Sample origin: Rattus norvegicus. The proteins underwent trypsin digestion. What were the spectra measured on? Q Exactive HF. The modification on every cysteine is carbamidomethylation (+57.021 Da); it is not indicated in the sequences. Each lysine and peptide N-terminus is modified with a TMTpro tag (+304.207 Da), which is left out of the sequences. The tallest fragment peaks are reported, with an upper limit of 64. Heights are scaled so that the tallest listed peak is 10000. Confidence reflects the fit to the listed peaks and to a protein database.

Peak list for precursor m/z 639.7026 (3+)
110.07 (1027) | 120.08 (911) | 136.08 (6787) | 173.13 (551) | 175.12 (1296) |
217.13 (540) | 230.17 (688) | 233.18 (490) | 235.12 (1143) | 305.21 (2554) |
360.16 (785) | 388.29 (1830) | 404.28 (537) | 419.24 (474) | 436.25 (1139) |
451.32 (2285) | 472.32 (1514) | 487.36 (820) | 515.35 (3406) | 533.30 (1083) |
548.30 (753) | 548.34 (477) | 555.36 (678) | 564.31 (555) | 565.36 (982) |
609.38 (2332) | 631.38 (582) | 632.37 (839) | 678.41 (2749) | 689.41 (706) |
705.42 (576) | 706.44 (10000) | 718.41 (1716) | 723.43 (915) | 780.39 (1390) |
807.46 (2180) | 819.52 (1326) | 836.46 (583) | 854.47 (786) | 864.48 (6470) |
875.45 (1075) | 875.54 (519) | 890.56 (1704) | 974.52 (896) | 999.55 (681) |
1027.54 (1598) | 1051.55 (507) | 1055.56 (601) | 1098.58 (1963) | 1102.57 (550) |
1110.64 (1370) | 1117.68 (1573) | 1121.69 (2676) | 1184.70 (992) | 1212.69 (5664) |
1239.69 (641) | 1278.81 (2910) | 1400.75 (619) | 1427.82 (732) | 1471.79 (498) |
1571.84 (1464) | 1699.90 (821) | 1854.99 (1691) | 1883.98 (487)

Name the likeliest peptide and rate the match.
PIYEGYALPHAILR
Chance of being right: 0.99

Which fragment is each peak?
  175.12 y1
  472.32 y4
  609.38 y5
  706.44 y6
  819.52 y7
  890.56 y8
  1110.64 y10
  1239.69 y11
  515.35 b2
  678.41 b3
  807.46 b4
  864.48 b5
  1027.54 b6
  1098.58 b7
  689.41 y6-17
  487.36 a2
  999.55 a6
  235.12 internal PH
  419.24 internal ALPH
  110.07 immonium H
  136.08 immonium Y
  305.21 cleaved tag